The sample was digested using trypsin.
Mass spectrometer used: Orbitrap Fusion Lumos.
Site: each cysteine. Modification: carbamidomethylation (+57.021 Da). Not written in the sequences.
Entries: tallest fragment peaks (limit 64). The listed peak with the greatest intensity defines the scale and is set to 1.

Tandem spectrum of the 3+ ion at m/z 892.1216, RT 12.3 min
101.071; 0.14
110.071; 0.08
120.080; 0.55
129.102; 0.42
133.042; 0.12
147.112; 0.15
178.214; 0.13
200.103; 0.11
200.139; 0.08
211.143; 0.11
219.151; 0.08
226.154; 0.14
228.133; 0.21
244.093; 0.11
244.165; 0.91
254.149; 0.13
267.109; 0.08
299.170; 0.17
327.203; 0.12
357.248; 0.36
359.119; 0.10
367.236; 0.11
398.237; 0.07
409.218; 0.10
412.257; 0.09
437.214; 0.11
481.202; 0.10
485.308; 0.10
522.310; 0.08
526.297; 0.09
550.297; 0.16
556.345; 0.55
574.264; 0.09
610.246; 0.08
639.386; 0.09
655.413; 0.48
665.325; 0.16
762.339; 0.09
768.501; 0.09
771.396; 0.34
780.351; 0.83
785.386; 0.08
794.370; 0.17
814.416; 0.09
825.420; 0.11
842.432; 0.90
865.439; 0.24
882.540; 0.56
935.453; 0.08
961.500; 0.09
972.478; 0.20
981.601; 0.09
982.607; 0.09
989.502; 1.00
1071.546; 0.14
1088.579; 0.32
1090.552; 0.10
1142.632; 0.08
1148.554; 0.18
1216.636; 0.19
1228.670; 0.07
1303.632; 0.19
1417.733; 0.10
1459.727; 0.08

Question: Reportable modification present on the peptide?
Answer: No reportable modification.

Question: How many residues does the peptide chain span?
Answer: The peptide has 24 residues.

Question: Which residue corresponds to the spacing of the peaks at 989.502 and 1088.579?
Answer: The gap comes to 99.077. The residue that fits is valine (V), residue mass 99.068.

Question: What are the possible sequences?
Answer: KLQQSGEAFVQDDSCVNIVAQLPK - firm

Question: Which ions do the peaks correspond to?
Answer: 147.112 y1 | 244.165 y2 | 357.248 y3 | 485.308 y4 | 556.345 y5 | 655.413 y6 | 768.501 y7 | 882.540 y8 | 981.601 y9 | 1228.670 y11 | 771.396 b7 | 842.432 b8 | 989.502 b9 | 1088.579 b10 | 1216.636 b11 | 129.102 y1-H2O | 226.154 y2-H2O | 785.386 y14-NH3 2+ | 825.420 b8-NH3 | 972.478 b9-NH3 | 1071.546 b10-NH3 | 200.103 int(AQ) | 200.139 int(VQ-CO) | 211.143 int(LP) | 228.133 int(VQ) | 244.093 int(QD) | 299.170 int(VAQ) | 327.203 int(VNI) | 359.119 int(QDD) | 398.237 int(NIVA) | 412.257 int(IVAQ) | 101.071 immonium Q | 120.080 immonium F | 133.042 immonium C(cam) | 982.607 y9 isotope

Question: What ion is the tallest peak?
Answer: The ion observed at m/z 989.502 is b9. It represents the first 9 residues (KLQQSGEAF), charge 1+.

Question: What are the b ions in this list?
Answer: b7, b8, b9, b10 and b11.